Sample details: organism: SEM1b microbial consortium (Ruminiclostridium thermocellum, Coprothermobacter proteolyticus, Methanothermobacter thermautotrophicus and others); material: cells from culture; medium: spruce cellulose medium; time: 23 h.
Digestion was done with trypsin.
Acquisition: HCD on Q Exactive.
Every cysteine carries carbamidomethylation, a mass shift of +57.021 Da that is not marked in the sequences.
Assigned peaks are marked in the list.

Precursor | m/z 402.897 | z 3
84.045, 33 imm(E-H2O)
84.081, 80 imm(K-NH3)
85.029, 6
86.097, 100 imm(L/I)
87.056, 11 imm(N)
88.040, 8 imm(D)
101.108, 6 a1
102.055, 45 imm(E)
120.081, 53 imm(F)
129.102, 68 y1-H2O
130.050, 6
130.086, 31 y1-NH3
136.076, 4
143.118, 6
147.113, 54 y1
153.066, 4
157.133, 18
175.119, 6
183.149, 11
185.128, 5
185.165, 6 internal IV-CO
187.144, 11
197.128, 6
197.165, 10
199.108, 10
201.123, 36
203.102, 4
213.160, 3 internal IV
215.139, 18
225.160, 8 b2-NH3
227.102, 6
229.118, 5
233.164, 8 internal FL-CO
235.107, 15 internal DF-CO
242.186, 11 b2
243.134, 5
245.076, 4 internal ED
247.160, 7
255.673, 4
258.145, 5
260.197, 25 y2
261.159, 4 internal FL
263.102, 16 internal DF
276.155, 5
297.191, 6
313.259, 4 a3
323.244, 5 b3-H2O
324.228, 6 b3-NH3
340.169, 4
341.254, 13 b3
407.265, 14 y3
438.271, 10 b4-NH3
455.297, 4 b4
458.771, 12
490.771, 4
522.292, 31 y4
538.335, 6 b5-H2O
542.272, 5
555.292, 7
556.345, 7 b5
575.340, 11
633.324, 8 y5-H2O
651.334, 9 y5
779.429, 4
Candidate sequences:
1) KIVNTEDFLK [99%]
Molecular formula: C55H91N13O17 | Monoisotopic mass: 1205.6656 Da | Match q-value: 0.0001 | Protein match: Isocitrate dehydrogenase [NADP] (Cthe_0285, A3DC45) | Taxon: Acetivibrio thermocellus | Measured neutral mass: 1205.669 Da